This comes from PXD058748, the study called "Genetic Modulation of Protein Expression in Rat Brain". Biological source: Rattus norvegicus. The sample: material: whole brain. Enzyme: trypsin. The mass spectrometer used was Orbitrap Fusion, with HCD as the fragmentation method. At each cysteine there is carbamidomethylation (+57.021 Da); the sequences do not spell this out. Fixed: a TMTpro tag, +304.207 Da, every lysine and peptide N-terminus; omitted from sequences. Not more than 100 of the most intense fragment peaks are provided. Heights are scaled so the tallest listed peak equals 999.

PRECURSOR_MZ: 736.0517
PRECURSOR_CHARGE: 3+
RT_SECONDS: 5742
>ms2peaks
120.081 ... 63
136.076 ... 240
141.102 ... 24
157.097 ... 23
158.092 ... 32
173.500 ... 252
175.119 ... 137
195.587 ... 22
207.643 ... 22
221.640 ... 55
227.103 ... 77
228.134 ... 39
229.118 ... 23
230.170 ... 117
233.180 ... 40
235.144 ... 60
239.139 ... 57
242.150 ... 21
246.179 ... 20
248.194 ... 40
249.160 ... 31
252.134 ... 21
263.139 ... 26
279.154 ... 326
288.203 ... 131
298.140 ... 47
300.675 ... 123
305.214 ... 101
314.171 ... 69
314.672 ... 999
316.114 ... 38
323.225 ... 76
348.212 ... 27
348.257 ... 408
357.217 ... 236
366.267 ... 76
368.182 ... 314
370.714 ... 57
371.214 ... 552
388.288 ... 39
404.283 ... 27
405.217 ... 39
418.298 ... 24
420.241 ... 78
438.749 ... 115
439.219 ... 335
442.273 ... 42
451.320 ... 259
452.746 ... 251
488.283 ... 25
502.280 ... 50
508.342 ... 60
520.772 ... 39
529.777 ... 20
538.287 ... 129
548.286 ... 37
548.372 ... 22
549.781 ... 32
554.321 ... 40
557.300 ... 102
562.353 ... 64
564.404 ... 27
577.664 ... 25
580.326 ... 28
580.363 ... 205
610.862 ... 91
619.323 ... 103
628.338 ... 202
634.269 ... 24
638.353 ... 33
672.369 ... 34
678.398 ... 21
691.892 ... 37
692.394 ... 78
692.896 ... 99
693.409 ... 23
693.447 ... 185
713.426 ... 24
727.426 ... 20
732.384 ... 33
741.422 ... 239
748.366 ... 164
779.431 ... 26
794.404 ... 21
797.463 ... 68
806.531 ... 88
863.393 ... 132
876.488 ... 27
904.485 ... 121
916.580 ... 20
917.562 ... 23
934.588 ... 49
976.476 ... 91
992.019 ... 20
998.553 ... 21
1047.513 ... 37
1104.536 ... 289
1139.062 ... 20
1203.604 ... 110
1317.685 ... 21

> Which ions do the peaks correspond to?
314.672,b3++
371.214,b4++
279.154,b2++
1104.536,y10
452.746,b5++
136.076,Y immonium
741.422,b4
628.338,b3
748.366,y6
175.119,y1
863.393,y7
288.203,y2
904.485,b5
1203.604,y11
619.323,y5
557.300,b2
305.214,whole tag
976.476,y8
235.144,internal YV-CO
221.640,b1++
502.280,b6++
442.273,b1
228.134,internal VGA
316.114,internal DEA
548.286,y4
1047.513,y9
158.092,y1-NH3
580.326,b8++
876.488,a5
263.139,internal YV
713.426,a4
157.097,internal VG
229.118,internal LD
242.150,internal GAL

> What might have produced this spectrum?
1. HDALYVVGALDEAMELR, probability 99%

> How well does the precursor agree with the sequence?
Error -4.2 ppm vs. calculated m/z 736.0548.

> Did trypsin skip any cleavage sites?
No.

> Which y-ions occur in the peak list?
y1, y2, y4, y5, y6, y7, y8, y9, y10 and y11.

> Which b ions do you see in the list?
b1, b2, b3, b4, b5, b6 and b8.